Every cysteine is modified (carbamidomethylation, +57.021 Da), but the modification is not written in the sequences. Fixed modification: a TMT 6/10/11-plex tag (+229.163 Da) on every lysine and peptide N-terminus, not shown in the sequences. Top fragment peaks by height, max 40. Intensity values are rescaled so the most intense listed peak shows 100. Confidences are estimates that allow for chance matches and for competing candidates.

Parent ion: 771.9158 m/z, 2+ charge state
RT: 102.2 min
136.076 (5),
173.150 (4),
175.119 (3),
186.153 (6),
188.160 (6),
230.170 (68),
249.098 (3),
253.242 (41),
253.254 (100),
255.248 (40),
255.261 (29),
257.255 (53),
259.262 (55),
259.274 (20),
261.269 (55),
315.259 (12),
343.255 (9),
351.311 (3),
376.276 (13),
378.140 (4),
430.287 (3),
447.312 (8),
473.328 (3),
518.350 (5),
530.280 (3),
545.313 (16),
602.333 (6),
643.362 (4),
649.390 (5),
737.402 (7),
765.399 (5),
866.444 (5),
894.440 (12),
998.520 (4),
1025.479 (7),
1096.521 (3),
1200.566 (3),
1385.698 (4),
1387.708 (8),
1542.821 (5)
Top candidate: ISDGYEMAAK [99%]
Mods: only the fixed ones
Backbone bonds with an ion: 9 of 9
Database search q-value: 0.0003
Protein: T-complex protein 1 subunit epsilon (MGAL_10B076912, A0A8B6BGH3)
Residues: 133-142
Explained peaks: 230.170 (cleaved tag); 545.313 (b(3)); 376.276 (y(1)); 894.440 (b(6)); 315.259 (a(1)); 343.255 (b(1)); 447.312 (y(2)); 1025.479 (b(7)); 737.402 (a(5)); 602.333 (b(4)); 518.350 (y(3)); 1542.821 (parent); 866.444 (a(6)); 136.076 (imm Y); 765.399 (b(5)); 649.390 (y(4)); 998.520 (y(7)); 1200.566 (y(9)); 1096.521 (b(8)); 430.287 (b(2))

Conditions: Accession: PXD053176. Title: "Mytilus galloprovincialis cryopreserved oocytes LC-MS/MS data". Species sampled: Mytilus galloprovincialis. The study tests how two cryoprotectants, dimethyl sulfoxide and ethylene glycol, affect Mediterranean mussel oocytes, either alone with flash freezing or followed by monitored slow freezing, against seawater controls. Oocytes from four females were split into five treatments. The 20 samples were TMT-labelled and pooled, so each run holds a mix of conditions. Proteins were cut into peptides with trypsin. Measured on LTQ Orbitrap Elite.